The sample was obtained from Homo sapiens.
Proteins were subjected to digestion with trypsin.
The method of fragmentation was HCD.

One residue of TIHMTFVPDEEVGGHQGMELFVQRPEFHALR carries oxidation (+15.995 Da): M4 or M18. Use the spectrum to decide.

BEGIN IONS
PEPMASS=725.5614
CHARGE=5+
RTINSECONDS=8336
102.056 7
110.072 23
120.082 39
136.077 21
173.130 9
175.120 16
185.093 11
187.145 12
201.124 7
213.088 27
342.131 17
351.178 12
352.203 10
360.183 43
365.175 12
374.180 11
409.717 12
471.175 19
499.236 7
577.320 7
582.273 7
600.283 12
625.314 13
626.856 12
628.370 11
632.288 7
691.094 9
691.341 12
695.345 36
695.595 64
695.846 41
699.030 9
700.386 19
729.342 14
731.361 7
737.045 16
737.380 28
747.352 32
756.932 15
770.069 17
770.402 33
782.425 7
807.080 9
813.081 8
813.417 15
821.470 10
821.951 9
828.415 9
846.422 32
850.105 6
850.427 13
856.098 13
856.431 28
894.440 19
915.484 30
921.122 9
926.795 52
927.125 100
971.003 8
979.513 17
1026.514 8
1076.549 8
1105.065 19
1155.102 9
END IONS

It sits on M4: TIHM(ox)TFVPDEEVGGHQGMELFVQRPEFHALR. When tested against b6+ at 747.352, b7+ at 846.422 and y24+++ at 926.795, the placement at M4 holds and the placement at M18 does not.

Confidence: high
Peaks accounted for: 175.120 is y1+, 577.320 is y9++, 626.856 is y10++, 700.386 is y11++, 756.932 is y12++, 915.484 is y15++, 979.513 is y16++, 699.030 is y17+++, 1076.549 is y18++, 1105.065 is y19++, 737.045 is y19+++, 770.069 is y20+++, 813.081 is y21+++, 856.098 is y22+++, 894.440 is y23+++, 926.795 is y24+++, 352.203 is b3+, 499.236 is b4+, 600.283 is b5+, 747.352 is b6+, 374.180 is b6++, 846.422 is b7+, 971.003 is y16-NH3++, 582.273 is b5-H2O+, 729.342 is b6-H2O+, 365.175 is b6-H2O++, 782.425 is b7-CH4SO+, 828.415 is b7-H2O+, 187.145 is a2+, 185.093 is internal-PD-CO, 213.088 is internal-PD, 342.131 is internal-PDE, 351.178 is internal-VGGH, 471.175 is internal-PDEE, 102.056 is immonium E, 110.072 is immonium H, 120.082 is immonium F, 737.380 is y19+++ isotope, 770.402 is y20+++ isotope, 813.417 is y21+++ isotope, 856.431 is y22+++ isotope, 927.125 is y24+++ isotope